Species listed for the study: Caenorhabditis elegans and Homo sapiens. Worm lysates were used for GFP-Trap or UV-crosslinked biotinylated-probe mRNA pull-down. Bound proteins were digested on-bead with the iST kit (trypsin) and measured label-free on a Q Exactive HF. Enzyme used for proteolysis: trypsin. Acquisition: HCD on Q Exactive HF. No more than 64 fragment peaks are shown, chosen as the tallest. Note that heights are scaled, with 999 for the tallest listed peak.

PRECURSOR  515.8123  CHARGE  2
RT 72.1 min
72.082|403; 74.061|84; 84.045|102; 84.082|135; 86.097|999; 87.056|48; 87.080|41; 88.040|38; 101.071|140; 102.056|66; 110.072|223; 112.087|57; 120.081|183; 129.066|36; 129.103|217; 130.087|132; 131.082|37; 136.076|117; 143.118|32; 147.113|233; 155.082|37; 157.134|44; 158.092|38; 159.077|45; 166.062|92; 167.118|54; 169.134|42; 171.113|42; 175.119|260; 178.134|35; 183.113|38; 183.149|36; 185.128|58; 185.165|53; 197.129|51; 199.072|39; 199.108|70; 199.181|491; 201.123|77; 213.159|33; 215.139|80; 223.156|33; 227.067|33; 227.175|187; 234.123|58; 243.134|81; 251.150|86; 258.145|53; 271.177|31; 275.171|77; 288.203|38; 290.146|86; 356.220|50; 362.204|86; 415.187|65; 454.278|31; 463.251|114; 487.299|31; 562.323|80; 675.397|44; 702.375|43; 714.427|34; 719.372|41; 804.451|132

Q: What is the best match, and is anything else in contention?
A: IIEIVTSQK
How sure: 99%

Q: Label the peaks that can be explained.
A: 72.082 immonium V | 74.061 immonium T | 84.045 immonium E-H2O | 84.082 immonium K-NH3 | 86.097 immonium L/I | 101.071 immonium Q | 102.056 immonium E | 129.103 y1-H2O+ | 130.087 y1-NH3+ | 147.113 y1+ | 183.113 internal VT-H2O | 185.165 internal IV-CO | 199.181 a2+ | 201.123 internal VT | 213.159 internal IV | 215.139 internal IE-CO | 227.175 b2+ | 243.134 internal IE | 258.145 y2-NH3+ | 275.171 y2+ | 356.220 b3+ | 362.204 y3+ | 463.251 y4+ | 562.323 y5+ | 675.397 y6+ | 804.451 y7+

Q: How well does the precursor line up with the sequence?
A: Error in ppm: +2.9 (calculated m/z 515.8108).